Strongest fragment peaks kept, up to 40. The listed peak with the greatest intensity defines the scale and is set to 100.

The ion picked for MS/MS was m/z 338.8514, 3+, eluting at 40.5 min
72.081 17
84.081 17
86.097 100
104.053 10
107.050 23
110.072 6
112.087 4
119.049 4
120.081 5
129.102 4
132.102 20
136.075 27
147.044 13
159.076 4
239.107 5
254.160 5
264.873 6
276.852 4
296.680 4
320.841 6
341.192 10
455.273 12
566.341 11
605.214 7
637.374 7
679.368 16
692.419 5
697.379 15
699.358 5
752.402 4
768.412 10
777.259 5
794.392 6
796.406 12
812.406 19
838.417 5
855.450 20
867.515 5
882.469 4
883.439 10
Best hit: SPRPKMDAI [0.99]
Monoisotopic mass: 1013.5328 Da; Matched intensity: 56%; Bond coverage: 5 of 8; Protein match: Heterochromatin protein 1-binding protein 3 (HP1BP3, Q5SSJ5); Location: 156-164; Neutral mass: 1013.532 Da; Order taken from the database: S1-R3, P4-K5
Interpreted peaks:
y1 132.102
b3 341.192
b5 566.341
b6 697.379
b7 812.406
b8 883.439
b6-H2O 679.368
b7-H2O 794.392
a8 855.450
internal PR 254.160
imm. K-NH3 84.081
imm. L/I 86.097
imm. M 104.053
imm. R-NH3 112.087

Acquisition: Sample: Homo sapiens. No protease digestion was performed before the peptides were measured. Which instrument? orbitrap.